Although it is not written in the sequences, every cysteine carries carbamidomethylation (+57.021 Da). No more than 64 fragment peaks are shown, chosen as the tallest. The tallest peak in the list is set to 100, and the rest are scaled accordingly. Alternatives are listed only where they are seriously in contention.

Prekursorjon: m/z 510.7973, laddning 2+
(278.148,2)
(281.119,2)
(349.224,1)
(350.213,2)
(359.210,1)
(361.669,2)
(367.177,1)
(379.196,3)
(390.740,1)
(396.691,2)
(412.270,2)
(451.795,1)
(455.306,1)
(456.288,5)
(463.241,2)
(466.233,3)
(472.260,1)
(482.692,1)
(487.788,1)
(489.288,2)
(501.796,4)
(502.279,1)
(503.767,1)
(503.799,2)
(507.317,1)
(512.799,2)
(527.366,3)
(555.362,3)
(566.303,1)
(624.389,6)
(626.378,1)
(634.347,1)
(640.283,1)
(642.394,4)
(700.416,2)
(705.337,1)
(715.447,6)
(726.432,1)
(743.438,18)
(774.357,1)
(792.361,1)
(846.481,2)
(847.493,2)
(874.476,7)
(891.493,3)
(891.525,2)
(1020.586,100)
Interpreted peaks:
m/z 1020.586: precursor
m/z 743.438: b7
m/z 874.476: b8
m/z 715.447: a7
m/z 624.389: b6-H2O
m/z 456.288: b4
m/z 642.394: b6
m/z 501.796: precursor-H2O 2+
m/z 379.196: y3
m/z 555.362: b5
m/z 527.366: a5
m/z 466.233: y4
m/z 278.148: y2
m/z 846.481: y8-H2O
m/z 502.279: precursor-NH3 2+
Top candidate: RVTVVSTMK
Estimated probability: 0.99
Could also be: none in contention
Calculated mass: 1019.5798 Da | Precursor error: +0.3 ppm | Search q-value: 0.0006 | Precursor neutral mass: 1019.580 Da | Residues the ladder does not order: R1-V4

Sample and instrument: Sample from Caulobacter vibrioides NA1000. Sample details: strain: NA1000; medium: PYE. Protease: trypsin. The instrument in this experiment was timsTOF Pro.